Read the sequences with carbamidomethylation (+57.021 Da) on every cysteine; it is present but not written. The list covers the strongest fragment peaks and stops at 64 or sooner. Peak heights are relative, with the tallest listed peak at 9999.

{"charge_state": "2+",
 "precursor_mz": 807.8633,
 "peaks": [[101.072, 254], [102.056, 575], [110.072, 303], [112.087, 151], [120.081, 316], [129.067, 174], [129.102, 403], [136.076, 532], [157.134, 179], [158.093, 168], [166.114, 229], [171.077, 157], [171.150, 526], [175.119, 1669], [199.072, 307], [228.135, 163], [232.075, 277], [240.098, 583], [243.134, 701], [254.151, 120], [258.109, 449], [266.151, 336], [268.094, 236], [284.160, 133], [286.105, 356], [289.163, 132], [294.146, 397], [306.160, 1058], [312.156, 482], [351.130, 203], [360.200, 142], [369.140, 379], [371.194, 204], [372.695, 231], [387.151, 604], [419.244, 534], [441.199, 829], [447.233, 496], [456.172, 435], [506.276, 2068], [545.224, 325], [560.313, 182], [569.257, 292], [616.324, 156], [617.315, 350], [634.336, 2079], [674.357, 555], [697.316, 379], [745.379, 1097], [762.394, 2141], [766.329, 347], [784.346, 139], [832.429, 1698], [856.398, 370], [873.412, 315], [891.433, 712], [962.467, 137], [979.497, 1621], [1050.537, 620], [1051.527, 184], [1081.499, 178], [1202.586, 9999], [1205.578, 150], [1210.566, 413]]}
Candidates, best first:
1. (ac)-SSSTCAFSANLSANR, 0.99
Mods: acetylation on the N-terminus
Molecular formula: C64H103N21O26S
Precursor error: +1.0 ppm
Explained intensity: 24%
Bonds covered: 10 of 14
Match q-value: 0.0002
Order not fixed by the main ion series: S1-T4, S8-A9
Ion assignments:
175.119 → y1
289.163 → y2
360.200 → y3
447.233 → y4
560.313 → y5
674.357 → y6
832.429 → y8
979.497 → y9
1050.537 → y10
1210.566 → y11
158.093 → y1-17
962.467 → y9-17
199.072 → b2-18
286.105 → b3-18
387.151 → b4-18
102.056 → a1
112.087 → immonium R-17
120.081 → immonium F

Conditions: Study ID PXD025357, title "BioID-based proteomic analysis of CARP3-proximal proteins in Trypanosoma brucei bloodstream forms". Species of origin: Trypanosoma brucei. Conditions of this sample: material: cells; time: bloodstream form. The sample was digested using trypsin. What were the spectra measured on? Q Exactive. The peak lists were processed by MaxQuant, which moves fragments of known charge to their 1+ m/z.